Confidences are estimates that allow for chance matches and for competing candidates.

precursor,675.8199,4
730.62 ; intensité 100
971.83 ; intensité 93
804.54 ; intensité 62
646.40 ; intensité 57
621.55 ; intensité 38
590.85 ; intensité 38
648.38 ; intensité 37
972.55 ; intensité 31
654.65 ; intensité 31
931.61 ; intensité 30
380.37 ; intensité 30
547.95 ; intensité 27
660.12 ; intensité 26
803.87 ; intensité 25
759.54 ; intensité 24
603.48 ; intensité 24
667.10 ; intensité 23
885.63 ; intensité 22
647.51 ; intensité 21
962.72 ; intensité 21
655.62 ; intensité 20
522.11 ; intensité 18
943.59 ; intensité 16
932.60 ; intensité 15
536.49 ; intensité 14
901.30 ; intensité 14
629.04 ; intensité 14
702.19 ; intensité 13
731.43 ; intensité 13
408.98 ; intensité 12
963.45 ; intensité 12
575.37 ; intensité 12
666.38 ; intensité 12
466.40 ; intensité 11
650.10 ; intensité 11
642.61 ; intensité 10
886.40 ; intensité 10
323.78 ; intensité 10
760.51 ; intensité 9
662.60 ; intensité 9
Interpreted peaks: y6 = 603.48 | y12++ = 666.38 | y13++ = 702.19 | y14++ = 730.62 | y15++ = 803.87 | y15+++ = 536.49 | y16++ = 885.63 | y16+++ = 590.85 | y18++ = 971.83 | y18+++ = 648.38 | b3 = 575.37 | b4 = 646.40 | b5 = 759.54 | b7 = 931.61 | b9++ = 621.55 | b4 M+1 = 647.51 | b5 M+1 = 760.51 | b7 M+1 = 932.60
Call: (+229.16)-VVM(+15.99)ALGDYM(+15.99)GASC(+57.02)HAC(+57.02)IGGTNVR
Conf.: 0.90
PTMs: a TMT 6/10/11-plex tag on the N-terminus, oxidation on M3, oxidation on M9, carbamidomethylation on C13 and carbamidomethylation on C16
Molecular formula: C108[13C]4H183N32[15N]O36S4
Theoretical neutral mass: 2699.2491 Da
Explained intensity: 58%
Order not fixed by the main ion series: V1-M3, G6-D7, S12-I17, G18-R23

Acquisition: The sample comes from Homo sapiens. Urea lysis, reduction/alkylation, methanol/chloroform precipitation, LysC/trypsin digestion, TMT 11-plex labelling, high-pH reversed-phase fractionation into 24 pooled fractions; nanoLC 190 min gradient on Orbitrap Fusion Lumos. Sample details: run type: fraction series; strain: Jurkat; material: cells; health: T-cell acute lymphoblastic leukemia cell line; time: 4 hours; tmt channels: vehicle (DMSO) x3, ALV1 1 µM, ALV2 1 µM; fraction: 15. The peptides result from digestion with trypsin. Precursors were fragmented using CID; instrument: Orbitrap Fusion Lumos. MS2 resolution: low (0.5 m/z tolerance).